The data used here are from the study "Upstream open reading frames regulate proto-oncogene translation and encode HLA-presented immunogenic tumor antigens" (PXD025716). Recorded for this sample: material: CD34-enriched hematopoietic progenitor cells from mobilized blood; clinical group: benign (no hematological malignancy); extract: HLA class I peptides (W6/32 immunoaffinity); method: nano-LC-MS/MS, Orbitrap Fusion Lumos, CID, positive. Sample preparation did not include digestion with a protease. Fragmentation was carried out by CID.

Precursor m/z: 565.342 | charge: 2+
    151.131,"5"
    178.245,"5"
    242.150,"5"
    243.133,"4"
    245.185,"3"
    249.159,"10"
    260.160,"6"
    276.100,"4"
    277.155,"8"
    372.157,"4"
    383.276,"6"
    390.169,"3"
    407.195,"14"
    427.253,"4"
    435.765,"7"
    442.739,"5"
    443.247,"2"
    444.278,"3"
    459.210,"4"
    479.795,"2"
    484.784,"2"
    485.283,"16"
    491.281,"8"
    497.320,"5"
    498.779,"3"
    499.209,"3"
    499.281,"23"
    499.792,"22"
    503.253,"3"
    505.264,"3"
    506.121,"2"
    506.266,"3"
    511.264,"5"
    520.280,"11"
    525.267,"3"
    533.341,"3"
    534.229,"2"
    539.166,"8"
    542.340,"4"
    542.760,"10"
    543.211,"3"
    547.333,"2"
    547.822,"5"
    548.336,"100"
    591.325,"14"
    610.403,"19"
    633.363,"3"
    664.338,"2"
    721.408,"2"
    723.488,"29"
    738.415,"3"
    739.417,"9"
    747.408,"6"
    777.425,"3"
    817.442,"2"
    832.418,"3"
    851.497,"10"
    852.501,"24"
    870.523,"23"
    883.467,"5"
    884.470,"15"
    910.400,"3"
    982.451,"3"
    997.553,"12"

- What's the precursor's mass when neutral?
  1128.669 Da, where the mass equals 2 times (m/z − 1.00728).

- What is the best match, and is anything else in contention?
  * RLLNILM[+15.9949]QL | 99%

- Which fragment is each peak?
  260.160 is y2 | 407.195 is y3 | 520.280 is y4 | 633.363 is y5 | 747.408 is y6 | 383.276 is b3 | 497.320 is b4 | 610.403 is b5 | 723.488 is b6 | 870.523 is b7 | 435.765 is b7^2+ | 499.792 is b8^2+ | 242.150 is y2-18 | 243.133 is y2-17 | 390.169 is y3-17 | 503.253 is y4-17 | 427.253 is b7-17^2+ | 491.281 is b8-17^2+ | 533.341 is p-64^2+
Looks chimeric with: YLLDQHILI, 2+, precursor 564.33. Ions: 245.185 is y2 | 277.155 is b2 | 505.264 is b4 | 738.415 is y6 | 851.497 is y7 | 883.467 is b7